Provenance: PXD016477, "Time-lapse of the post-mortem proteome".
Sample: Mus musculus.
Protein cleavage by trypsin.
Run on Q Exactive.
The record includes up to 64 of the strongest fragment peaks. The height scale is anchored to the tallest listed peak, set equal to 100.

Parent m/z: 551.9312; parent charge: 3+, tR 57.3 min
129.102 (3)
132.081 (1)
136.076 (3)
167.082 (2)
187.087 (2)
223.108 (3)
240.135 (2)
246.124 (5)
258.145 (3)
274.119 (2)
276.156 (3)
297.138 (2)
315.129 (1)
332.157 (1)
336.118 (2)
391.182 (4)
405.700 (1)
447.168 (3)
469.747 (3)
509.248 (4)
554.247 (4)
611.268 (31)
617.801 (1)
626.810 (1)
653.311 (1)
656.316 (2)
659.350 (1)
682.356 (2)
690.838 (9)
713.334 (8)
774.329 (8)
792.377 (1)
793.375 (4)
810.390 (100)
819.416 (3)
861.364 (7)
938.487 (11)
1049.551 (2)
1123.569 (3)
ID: SWGAEGQKPGFGYGGR
P(correct): 0.99
Mods: none
Specificity: one end was not made by the enzyme
Stretches of unproven order: S1-W2, G3-A4, G6-Q7, G12-R16
Fragment assignments:
immonium Y: 136.076
a2: 246.124
b2: 274.119
int EGQ: 315.129
y8++: 405.700
y9++: 469.747
y5: 509.248
y12-H2O++: 617.801
y12++: 626.810
y6: 656.316
y14++: 690.838
y7: 713.334
y8: 810.390
y9: 938.487
y11: 1123.569